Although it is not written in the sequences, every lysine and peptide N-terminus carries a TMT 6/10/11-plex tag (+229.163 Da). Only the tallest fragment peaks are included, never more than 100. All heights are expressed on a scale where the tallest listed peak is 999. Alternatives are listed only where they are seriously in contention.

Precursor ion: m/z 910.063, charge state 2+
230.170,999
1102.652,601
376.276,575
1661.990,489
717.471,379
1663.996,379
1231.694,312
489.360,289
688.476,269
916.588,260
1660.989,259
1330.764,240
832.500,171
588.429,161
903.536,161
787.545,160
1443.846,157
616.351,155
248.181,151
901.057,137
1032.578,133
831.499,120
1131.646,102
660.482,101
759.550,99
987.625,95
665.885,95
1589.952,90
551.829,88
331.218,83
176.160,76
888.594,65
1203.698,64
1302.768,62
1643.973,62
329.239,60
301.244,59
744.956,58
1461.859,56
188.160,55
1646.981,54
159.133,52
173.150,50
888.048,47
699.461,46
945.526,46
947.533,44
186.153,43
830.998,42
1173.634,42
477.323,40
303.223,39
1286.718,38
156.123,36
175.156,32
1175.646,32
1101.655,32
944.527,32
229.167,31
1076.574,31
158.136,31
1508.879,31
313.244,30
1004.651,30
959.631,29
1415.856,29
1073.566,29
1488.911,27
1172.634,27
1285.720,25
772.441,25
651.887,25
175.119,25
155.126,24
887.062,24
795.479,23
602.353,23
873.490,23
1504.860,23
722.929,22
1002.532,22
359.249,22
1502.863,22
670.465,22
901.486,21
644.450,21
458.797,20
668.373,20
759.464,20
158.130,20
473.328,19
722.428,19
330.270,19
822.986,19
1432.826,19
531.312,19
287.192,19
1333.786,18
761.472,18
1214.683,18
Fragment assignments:
230.170,cleaved tag
1102.652,b6
376.276,y1
717.471,y4
1231.694,b7
489.360,y2
688.476,b2
916.588,b4
1330.764,b8
832.500,y5
588.429,y3
903.536,y6
787.545,b3
1443.846,b9
616.351,b7++
901.057,prec-H2O++
1032.578,y7
1131.646,y8
660.482,a2
759.550,a3
987.625,b5
665.885,b8++
551.829,b6++
331.218,b1
888.594,a4
1203.698,a7
1302.768,a8
744.956,y9++
699.461,y4-H2O
303.223,a1
959.631,a5
1415.856,a9
1488.911,y9
722.929,b9++ M+1
359.249,y1-NH3
670.465,b2-H2O
722.428,b9++
Putative peptide: TKVEADEVLK (99%)
Modifications: only the fixed ones | Formula: C73[13C]12H146N15[15N]3O24 | Cleavages seen: 9 of 9 | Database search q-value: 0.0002 | Neutral mass: 1818.111 Da | Residues the ladder does not order: none

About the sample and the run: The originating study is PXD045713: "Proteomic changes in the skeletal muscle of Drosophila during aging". The sample was sourced from Drosophila melanogaster. Recorded for this sample: run type: fraction series; strain: w1118; material: thorax (skeletal muscle), male; mixed conditions: age 1 week and 8 weeks; fraction: 15. Enzyme: trypsin. The spectra come from Orbitrap Fusion, and fragmentation was by HCD.